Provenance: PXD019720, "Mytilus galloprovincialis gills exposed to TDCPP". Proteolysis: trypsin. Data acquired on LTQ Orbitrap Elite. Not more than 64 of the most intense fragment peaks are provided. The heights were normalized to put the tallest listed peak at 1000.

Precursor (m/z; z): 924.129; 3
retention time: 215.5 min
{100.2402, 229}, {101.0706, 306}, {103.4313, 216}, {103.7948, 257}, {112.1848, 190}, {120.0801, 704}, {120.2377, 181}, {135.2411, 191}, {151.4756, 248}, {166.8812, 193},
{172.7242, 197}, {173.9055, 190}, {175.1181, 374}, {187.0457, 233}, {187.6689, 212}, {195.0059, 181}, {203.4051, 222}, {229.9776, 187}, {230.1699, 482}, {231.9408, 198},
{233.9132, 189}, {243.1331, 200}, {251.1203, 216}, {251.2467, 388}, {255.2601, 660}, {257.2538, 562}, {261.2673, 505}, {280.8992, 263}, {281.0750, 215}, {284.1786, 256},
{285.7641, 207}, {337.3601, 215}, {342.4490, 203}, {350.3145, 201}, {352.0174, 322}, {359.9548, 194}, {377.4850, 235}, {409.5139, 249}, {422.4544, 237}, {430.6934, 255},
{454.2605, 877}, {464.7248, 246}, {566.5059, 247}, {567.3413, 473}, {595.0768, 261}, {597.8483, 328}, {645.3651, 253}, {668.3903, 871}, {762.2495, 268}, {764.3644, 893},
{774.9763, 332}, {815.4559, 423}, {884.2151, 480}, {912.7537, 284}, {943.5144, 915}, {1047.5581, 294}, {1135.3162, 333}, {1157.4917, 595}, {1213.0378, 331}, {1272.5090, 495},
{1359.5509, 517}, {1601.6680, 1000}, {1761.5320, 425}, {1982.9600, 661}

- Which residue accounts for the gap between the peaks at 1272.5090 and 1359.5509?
  Taking the difference yields 87.0419, in agreement with serine (S), residue mass 87.0320.

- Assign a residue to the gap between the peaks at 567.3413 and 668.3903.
  The two peaks differ by 101.0490; this matches threonine (T), residue mass 101.0477.

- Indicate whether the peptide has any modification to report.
  Yes. The peptide carries the following: a TMT 6/10/11-plex tag on the N-terminus.

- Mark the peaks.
  175.1181 = y1 +R, 764.3644 = y6, 1157.4917 = y9 +FMD, 1272.5090 = y10 +D, 1359.5509 = y11 +S, 1601.6680 = y13 +EL, 454.2605 = b2 +[+229.1629]-SH, 567.3413 = b3 +L, 284.1786 = b3^2, 668.3903 = b4 +T, 815.4559 = b5 +F, 943.5144 = b6 +Q, 101.0706 = imm. Q, 120.0801 = imm. F, 230.1699 = whole tag

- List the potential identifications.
  [+229.1629]-SHLTFQLIELSDFMDAQFQDR (firm)

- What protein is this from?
  DUF1330 domain-containing protein (MGAL_10B028716, A0A8B6EC95), residues 144 to 164.

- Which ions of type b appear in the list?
  b2, b3, b4, b5 and b6.

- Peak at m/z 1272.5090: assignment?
  mz=1272.5090; ion=y10; description=the last 10 residues (DFMDAQFQDR), charge 1+